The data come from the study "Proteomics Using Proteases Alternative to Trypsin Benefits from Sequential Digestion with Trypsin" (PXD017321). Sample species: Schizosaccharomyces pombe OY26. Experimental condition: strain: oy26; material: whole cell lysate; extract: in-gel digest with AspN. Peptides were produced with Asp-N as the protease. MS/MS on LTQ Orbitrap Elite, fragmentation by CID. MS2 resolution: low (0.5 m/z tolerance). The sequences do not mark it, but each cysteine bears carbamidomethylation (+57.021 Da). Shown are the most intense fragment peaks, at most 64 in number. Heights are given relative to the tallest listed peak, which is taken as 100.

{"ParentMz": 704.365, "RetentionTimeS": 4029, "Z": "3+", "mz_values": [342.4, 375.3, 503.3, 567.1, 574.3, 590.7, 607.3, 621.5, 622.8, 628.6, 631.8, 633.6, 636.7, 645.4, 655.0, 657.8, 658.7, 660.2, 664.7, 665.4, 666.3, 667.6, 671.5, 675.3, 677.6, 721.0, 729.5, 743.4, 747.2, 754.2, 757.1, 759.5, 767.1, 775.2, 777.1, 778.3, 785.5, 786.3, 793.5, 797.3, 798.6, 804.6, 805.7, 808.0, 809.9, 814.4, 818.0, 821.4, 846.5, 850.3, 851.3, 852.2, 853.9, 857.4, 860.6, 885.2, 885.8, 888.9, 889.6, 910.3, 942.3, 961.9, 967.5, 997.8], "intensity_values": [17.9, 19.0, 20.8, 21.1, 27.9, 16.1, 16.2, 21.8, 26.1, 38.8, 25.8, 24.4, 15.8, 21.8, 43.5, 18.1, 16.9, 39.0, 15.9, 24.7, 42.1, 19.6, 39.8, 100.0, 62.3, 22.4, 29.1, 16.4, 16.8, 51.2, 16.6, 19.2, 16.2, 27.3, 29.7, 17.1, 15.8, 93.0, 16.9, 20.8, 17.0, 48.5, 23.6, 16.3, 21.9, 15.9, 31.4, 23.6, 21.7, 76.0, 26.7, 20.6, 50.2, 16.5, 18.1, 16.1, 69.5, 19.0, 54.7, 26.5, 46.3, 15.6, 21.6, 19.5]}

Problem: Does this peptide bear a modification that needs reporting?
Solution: Yes. Present: oxidation on M10.

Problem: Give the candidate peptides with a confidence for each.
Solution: DLLAKIQTNM[Oxidation]YETAKAER
Confidence in the match: 99%

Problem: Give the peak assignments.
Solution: y3 at 375.3 | y4 at 503.3 | y5 at 574.3 | y6 at 675.3 | y8 at 967.5 | y11^2 at 665.4 | y12^2 at 729.5 | y13^2 at 786.3 | y14^2 at 850.3 | y15^2 at 885.8 | y16^2 at 942.3 | y16^3 at 628.6 | y17^3 at 666.3 | y7 or b14^2 at 804.6